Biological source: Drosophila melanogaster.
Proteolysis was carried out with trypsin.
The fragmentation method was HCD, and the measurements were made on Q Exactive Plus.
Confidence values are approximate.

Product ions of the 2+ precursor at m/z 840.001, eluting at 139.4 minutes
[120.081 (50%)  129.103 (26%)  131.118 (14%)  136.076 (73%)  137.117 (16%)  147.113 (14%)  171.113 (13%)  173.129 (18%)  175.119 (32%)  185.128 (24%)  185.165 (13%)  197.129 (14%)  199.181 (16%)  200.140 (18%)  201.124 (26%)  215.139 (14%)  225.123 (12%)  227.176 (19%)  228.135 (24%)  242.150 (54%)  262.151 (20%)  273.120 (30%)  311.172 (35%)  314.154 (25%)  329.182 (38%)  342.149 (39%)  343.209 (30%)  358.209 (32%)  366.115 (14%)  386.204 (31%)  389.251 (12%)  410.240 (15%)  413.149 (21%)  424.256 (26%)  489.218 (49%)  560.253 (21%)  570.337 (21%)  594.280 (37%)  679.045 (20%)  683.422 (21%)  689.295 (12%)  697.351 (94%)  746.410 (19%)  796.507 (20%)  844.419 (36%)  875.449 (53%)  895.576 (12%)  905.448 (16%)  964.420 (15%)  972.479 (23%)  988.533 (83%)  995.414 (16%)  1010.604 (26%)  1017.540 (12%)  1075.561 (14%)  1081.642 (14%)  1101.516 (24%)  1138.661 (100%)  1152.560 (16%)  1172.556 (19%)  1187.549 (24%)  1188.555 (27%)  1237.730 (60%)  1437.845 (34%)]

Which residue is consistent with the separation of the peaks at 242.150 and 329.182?
The residue mass of serine (S) is 87.032, which matches the gap of 87.032.

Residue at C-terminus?
Arginine, R.

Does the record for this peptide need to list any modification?
No, none.

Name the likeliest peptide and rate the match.
LQSIVGADVLINLPAR
Match probability: 99%

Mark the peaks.
1138.661,y11
1237.730,y12
242.150,b2
329.182,b3
311.172,b3-H2O
1437.845,y14
175.119,y1
343.209,y3
424.256,b4-H2O
1010.604,y9
228.135,internal-VGA
570.337,y5
683.422,y6
796.507,y7
1081.642,y10
225.123,b2-NH3
895.576,y8

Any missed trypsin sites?
No site was missed.